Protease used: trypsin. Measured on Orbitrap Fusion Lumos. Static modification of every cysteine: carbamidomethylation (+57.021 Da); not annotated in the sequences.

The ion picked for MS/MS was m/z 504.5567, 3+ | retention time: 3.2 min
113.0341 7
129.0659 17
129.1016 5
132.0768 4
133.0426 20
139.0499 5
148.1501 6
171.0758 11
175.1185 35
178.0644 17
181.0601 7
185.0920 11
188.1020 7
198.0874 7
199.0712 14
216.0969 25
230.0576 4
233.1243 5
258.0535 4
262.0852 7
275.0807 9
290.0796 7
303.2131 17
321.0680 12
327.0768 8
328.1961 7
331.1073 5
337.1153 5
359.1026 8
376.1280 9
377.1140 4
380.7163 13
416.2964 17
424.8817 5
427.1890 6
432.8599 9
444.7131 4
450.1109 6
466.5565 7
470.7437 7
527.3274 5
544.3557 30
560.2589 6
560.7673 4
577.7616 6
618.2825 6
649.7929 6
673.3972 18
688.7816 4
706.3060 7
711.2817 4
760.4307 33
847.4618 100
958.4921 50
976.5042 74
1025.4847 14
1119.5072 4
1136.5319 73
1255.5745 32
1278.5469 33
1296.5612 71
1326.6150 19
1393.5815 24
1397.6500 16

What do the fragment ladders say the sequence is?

The precursor has m/z 504.5567 and charge 3+, which gives a neutral mass of 1510.648 Da.

Here is the y series, read from the C-terminus and starting from water plus a proton (19.018):
y1 175.1185: +156.1007 = R
y2 303.2131: +128.0946 = K
y3 416.2964: +113.0833 = L/I
y4 544.3557: +128.0593 = Q
y5 673.3972: +129.0415 = E
y6 760.4307: +87.0335 = S
y7 847.4618: +87.0311 = S
y8 976.5042: +129.0424 = E
y9 1136.5319: +160.0277 = C(+57.02)
y10 1296.5612: +160.0293 = C(+57.02)
Intact peptide (MH+) less the final y ion: 215.09 = a gap that could be N + T, or Q + S

The b ions, taken from the N-terminus, build up from a proton (1.007):
b2 216.0969: +215.0896 = a gap that could be N + T, or Q + S
b3 376.1280: +160.0311 = C(+57.02)

Reading, N- to C-terminus: {215.0896}CCESSEQLKR (unresolved stretches are given as masses). Mass does not tell L from I, so L stands for either.

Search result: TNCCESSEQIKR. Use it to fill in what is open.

TN weighs 215.091, for the gap of 215.0896.
Its calculated mass is 1510.650 Da, and the precursor gives 1510.648.

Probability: 99%
Marked peaks:
133.0426: Imm-C(cam)
175.1185: y1
188.1020: a2
198.0874: b2-H2O
199.0712: b2-NH3
216.0969: b2
262.0852: CE-CO internal
275.0807: NC internal
290.0796: CE internal
303.2131: y2
321.0680: CC internal
328.1961: y5-H2O^2
359.1026: b3-NH3
376.1280: b3
377.1140: CES internal
380.7163: y6^2
416.2964: y3
432.8599: y10^3
450.1109: CCE internal
527.3274: y4-NH3
544.3557: y4
560.2589: y9-NH3^2
673.3972: y5
760.4307: y6
847.4618: y7
958.4921: y8-H2O
976.5042: y8
1119.5072: y9-NH3
1136.5319: y9
1278.5469: y10-H2O
1296.5612: y10
1393.5815: y11-NH3